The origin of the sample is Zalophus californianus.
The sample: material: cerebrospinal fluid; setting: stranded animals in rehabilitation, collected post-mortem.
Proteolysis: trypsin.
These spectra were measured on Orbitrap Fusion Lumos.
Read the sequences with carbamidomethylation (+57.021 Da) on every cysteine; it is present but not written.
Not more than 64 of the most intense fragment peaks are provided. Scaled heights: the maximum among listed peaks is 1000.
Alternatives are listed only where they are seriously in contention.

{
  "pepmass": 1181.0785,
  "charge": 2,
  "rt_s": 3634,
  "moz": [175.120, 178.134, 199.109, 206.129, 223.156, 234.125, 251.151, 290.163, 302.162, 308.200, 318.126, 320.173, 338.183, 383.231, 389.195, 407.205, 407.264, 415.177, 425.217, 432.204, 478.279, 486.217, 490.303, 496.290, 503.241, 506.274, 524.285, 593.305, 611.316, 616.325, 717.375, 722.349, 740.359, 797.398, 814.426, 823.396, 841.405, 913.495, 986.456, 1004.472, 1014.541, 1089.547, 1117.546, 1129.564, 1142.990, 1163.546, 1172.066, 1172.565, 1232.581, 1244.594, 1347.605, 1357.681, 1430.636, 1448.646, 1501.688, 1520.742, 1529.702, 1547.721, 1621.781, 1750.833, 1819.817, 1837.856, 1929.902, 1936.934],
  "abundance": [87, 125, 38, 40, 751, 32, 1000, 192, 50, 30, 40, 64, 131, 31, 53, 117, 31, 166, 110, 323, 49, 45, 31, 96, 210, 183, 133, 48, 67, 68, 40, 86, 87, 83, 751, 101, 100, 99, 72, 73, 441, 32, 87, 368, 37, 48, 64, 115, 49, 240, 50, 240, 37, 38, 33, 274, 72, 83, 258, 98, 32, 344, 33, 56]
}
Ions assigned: y1 175.120 | y3 432.204 | y4 503.241 | y5 616.325 | y6 717.375 | y7 814.426 | y8 913.495 | y9 1014.541 | y10 1129.564 | y11 1244.594 | y12 1357.681 | y13 1520.742 | y14 1621.781 | y15 1750.833 | y16 1837.856 | y17 1936.934 | b2 251.151 | b3 338.183 | b4 425.217 | b5 524.285 | b6 611.316 | b7 740.359 | b8 841.405 | b9 1004.472 | b10 1117.546 | b11 1232.581 | b12 1347.605 | b13 1448.646 | b14 1547.721 | y2-NH3 318.126 | y3-NH3 415.177 | y4-NH3 486.217 | y7-NH3 797.398 | b3-H2O 320.173 | b4-H2O 407.205 | b5-H2O 506.274 | b6-H2O 593.305 | b7-H2O 722.349 | b8-H2O 823.396 | b9-H2O 986.456 | b13-H2O 1430.636 | b14-H2O 1529.702 | a2 223.156 | a5 496.290 | precursor-H2O++ 1172.066 | precursor-NH3++ 1172.565 | int. PT 199.109 | int. PTLA 383.231
Plausible peptides:
- HLSSVSETYLDDTVPTLAPCR (99%)
Modifications: only the fixed ones | Precursor mass error: +4.5 ppm | Cleavages seen: 18 of 20